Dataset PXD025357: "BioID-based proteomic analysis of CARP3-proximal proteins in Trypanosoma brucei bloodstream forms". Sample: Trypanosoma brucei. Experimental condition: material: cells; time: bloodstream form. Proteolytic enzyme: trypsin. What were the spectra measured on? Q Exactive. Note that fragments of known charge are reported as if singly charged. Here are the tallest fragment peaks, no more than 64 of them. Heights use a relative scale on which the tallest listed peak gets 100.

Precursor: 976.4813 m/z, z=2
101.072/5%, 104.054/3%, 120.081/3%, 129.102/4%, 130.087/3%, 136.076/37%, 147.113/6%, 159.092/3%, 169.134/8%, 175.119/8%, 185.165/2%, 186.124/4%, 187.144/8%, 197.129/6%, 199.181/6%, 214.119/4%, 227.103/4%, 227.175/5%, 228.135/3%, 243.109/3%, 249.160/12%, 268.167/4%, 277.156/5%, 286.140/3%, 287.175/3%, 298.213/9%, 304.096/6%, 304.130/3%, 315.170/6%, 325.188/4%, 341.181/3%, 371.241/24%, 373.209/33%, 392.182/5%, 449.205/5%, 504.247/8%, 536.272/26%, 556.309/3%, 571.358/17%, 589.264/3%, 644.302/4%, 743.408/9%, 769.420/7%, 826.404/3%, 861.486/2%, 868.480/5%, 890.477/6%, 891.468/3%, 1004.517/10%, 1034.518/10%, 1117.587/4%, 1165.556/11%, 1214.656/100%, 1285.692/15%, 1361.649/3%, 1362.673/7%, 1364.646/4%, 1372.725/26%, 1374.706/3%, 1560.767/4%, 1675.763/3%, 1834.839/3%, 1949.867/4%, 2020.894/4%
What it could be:
1) YLDGMSAPLNFGDSIPVR, probability 99%
Modified residues: none
Explained intensity: 58%
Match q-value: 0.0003
Protein: Argonaute-like protein (Tb10.406.0020, Q389P5)
Precursor neutral mass: 1950.948 Da
Order taken from the database: Y1-L2, P8-L9, G12-D13, S14-I15, P16-V17
Peak annotations:
104.054 → imm M
120.081 → imm F
136.076 → imm Y
169.134 → int PV-CO
175.119 → y1
197.129 → int PV
228.135 → int LN
249.160 → a2
277.156 → b2
286.140 → int LDG
304.096 → int DGM
325.188 → int PLN
371.241 → y3
392.182 → b3
449.205 → b4
571.358 → y5
644.302 → int PLNFGD
743.408 → y7
890.477 → y8
1004.517 → y9
1214.656 → y11
1285.692 → y12
1372.725 → y13